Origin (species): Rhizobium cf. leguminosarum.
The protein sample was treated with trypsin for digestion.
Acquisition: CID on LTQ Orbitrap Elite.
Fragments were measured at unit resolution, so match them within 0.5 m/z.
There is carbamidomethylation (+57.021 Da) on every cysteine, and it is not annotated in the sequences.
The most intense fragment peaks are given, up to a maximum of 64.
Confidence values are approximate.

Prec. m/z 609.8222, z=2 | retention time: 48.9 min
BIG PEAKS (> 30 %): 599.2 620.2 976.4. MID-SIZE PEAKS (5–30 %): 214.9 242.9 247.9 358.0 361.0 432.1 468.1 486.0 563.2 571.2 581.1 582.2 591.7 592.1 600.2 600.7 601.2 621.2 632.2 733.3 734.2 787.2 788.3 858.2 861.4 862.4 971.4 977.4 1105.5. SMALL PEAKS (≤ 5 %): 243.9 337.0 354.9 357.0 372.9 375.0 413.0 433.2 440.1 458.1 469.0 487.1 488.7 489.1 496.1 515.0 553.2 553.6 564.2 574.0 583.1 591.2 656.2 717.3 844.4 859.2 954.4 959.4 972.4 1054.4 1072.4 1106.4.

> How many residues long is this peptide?
11 residues long.

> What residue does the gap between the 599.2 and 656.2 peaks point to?
The spacing of 57.0 matches glycine (G), whose residue mass is 57.0.

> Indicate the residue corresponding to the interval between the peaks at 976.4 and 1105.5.
Observed 129.1, residue mass 129.0, matched to glutamate (E).

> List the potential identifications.
IEDQIGMAITK
ID confidence: 0.99
Competing matches: none close

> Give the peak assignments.
* 247.9 = y2
* 361.0 = y3
* 432.1 = y4
* 563.2 = y5
* 620.2 = y6
* 733.3 = y7
* 861.4 = y8
* 976.4 = y9
* 488.7 = y9^2+
* 1105.5 = y10
* 553.2 = y10^2+
* 242.9 = b2
* 358.0 = b3
* 486.0 = b4
* 599.2 = b5
* 656.2 = b6
* 787.2 = b7
* 858.2 = b8
* 971.4 = b9
* 1072.4 = b10
* 844.4 = y8-NH3
* 959.4 = y9-NH3
* 468.1 = b4-H2O
* 581.1 = b5-H2O
* 582.2 = b5-NH3
* 954.4 = b9-NH3
* 1054.4 = b10-H2O
* 214.9 = a2
* 458.1 = a4
* 571.2 = a5
* 600.7 = precursor-H2O^2+
* 433.2 = y4 13C
* 487.1 = b4 13C
* 564.2 = y5 13C
* 583.1 = b5-NH3 13C
* 600.2 = b5 13C
* 621.2 = y6 13C
* 734.2 = y7 13C
* 859.2 = b8 13C
* 862.4 = y8 13C
* 972.4 = b9 13C
* 977.4 = y9 13C
* 1106.4 = y10 13C

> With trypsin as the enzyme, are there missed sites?
It has none.

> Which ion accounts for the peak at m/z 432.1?
Ion: y4. m/z: 432.1. Corresponds to the last 4 residues (AITK), charge 1+.

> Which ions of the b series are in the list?
b2, b3, b4, b5, b6, b7, b8, b9 and b10.

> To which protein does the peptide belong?
Ribosome hibernation promoting factor (raiA, A0A1B1CEE4, Rhizobium leguminosarum), residues 20 to 30 (not unique: other genes encoding it, 3).